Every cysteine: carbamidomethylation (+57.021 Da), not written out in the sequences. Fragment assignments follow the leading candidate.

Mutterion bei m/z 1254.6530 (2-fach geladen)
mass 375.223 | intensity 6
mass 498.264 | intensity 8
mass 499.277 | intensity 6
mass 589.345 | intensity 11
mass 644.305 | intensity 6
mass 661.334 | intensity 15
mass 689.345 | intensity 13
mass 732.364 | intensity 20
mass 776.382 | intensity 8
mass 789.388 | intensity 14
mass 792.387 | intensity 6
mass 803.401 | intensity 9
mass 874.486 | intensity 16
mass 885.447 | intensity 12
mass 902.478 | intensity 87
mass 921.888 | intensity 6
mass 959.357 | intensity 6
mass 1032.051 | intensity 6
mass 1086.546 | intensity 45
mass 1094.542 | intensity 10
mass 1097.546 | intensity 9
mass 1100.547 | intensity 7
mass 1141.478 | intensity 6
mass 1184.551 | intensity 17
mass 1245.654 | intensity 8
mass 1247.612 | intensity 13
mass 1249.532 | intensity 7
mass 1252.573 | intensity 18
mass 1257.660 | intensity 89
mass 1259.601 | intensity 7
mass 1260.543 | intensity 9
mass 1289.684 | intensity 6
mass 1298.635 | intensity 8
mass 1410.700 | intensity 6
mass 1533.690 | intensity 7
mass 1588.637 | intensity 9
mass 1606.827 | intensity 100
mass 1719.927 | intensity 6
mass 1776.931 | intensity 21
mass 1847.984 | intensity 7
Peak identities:
ion	m/z
y15	1606.827
b10	902.478
y17	1776.931
b8	732.364
y11	1184.551
b7	661.334
b9	789.388
y6	689.345
b10-NH3	885.447
b6	498.264
precursor-H2O(2+)	1245.654
y7	776.382
y18	1847.984
y13	1410.700
y16	1719.927
y3	375.223
b7-NH3	644.305
Candidates, best first:
1. AAVNAAYAGIPVIITSGYSAENIDK (prob. 90%)
Calculated monoisotopic mass: 2507.2908 Da
Mass error: +0.3 ppm
Matched intensity: 53%
Backbone bonds with an ion: 10 of 24
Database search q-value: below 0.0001
Residues the ladder does not order: A1-A6, P11-V12, T15-Y18, A20-N22, I23-K25

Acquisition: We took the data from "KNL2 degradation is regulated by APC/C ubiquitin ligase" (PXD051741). The sample was prepared from Arabidopsis thaliana. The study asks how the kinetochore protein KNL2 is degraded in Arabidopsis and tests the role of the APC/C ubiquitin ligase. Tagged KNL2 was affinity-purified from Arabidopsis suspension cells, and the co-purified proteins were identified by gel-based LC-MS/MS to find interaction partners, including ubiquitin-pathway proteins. Enzyme used for proteolysis: trypsin. The data come from maXis.